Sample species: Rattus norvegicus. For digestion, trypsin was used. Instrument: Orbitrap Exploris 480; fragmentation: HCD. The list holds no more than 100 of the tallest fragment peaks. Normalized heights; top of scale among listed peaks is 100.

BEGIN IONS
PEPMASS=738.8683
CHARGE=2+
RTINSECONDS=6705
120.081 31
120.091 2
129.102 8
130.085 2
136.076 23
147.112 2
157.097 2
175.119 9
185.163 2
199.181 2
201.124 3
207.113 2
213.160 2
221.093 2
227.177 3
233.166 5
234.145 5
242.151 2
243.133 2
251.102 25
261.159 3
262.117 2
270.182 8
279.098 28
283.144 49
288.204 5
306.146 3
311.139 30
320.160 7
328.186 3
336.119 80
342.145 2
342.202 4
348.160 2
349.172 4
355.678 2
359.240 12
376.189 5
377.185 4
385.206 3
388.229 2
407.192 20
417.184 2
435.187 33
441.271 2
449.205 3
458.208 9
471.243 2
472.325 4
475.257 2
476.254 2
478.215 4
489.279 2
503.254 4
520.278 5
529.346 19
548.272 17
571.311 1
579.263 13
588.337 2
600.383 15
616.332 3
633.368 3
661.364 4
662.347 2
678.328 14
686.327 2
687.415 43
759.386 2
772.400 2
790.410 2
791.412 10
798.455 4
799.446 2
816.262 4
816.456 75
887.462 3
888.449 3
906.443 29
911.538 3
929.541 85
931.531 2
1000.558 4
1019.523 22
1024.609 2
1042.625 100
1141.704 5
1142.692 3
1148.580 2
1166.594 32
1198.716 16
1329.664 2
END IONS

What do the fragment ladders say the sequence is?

The precursor ion (m/z 738.8683, charge 2+) has a neutral mass of 1475.722 Da.

We read the y series from the C-terminus, starting from water plus a proton (19.018):
y1 147.112: +128.094 = K
y2 234.145: +87.033 = S
y3 349.172: +115.027 = D
y4 478.215: +129.043 = E
y5 579.263: +101.048 = T
y6 678.328: +99.065 = V
y7 791.412: +113.084 = L/I
y8 906.443: +115.031 = D
y9 1019.523: +113.080 = L/I
y10 1166.594: +147.071 = F
y11 1329.664: +163.070 = Y
Step from the final y ion to the whole peptide (MH+): 147.07 = F

b ladder, read from the N-terminal end, beginning with a proton (1.007):
b2 311.139: +310.132 = a gap that fits F + Y (order open)
b3 458.208: +147.069 = F

The matched sequence, FYFLDIVTEDSK, has a theoretical mass of 1475.718 Da. The masses do not tell L from I, so that choice is not read from the ladders.

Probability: 0.99
Ion assignments:
mz,ion
120.081,imm. F
129.102,y1-18
130.085,y1-17
136.076,imm. Y
147.112,y1
234.145,y2
283.144,a2
311.139,b2
328.186,int(DIV)
342.202,int(LDI)
349.172,y3
376.189,int(FLD)
441.271,int(LDIV)
458.208,b3
478.215,y4
579.263,y5
678.328,y6
791.412,y7
906.443,y8
1019.523,y9
1148.580,y10-18
1166.594,y10
1329.664,y11
Looks chimeric with: DYGVLLESAGIALR, 2+, precursor 738.91. Ions: y1 175.119, b2 279.098, y2 288.204, b3 336.119, y3 359.240, b4 435.187, y4 472.325, y5 529.346, b5 548.272, y6 600.383, y7 687.415, y8 816.456, y9 929.541, y10 1042.625, y12 1198.716